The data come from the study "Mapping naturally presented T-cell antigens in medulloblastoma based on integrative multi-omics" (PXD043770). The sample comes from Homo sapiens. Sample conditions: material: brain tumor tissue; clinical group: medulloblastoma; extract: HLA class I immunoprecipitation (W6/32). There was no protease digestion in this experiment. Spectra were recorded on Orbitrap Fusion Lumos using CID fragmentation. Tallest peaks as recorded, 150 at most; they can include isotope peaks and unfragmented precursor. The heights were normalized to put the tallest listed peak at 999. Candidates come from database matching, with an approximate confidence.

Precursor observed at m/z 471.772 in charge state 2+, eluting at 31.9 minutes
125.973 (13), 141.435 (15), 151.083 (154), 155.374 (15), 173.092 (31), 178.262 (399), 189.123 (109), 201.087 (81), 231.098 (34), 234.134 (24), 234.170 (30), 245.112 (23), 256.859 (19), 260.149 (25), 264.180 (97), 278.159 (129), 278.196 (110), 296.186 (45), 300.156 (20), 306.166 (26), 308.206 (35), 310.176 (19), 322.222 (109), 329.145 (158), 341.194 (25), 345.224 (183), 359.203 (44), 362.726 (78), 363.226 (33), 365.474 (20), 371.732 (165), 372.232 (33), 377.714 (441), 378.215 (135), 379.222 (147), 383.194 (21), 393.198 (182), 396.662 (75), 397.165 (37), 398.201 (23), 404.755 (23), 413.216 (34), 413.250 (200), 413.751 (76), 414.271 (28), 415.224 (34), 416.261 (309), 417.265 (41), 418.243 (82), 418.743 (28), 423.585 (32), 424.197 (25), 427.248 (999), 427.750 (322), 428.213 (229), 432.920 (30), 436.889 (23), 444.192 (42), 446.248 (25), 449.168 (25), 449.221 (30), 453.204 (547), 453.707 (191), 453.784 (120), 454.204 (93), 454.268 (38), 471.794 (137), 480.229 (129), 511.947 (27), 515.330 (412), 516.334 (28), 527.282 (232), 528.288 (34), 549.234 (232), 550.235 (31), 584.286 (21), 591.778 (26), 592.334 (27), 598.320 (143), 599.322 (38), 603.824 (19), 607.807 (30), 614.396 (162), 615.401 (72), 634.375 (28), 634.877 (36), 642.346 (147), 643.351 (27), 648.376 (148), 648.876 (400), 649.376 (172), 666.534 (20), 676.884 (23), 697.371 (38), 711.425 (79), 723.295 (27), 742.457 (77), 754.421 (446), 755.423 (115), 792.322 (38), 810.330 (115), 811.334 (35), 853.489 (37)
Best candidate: AEQVVARVA
Match confidence: 99%
Modifications: none
Formula: C40H71N13O13
Intensity explained: 48%
Backbone bonds with an ion: 7 of 8
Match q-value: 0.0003
Protein match: Semaphorin-4C (SEMA4C, Q9C0C4)
Residues: 250-258
Measured neutral mass: 941.529 Da
Order not fixed by the main ion series: A1-E2
Peaks accounted for:
mz,ion
173.092,a2
189.123,y2
201.087,b2
329.145,b3
345.224,y3
371.732,y7++
372.232,y7++ iso1
377.714,b7++
378.215,b7++ iso1
416.261,y4
417.265,y4 iso1
418.243,b8-H2O++
418.743,b8-H2O++ iso1
427.248,b8++
427.750,b8++ iso1
428.213,b4
515.330,y5
516.334,y5 iso1
527.282,b5
528.288,b5 iso1
598.320,b6
599.322,b6 iso1
614.396,y6
615.401,y6 iso1
742.457,y7
754.421,b7
755.423,b7 iso1
853.489,b8
Likely also present: M[Oxidation]ATAASSSSL, 2+, precursor 471.22. Ions: y3 306.166, y4 393.198, y5 480.229, b6 549.234, b8 723.295, b9 810.330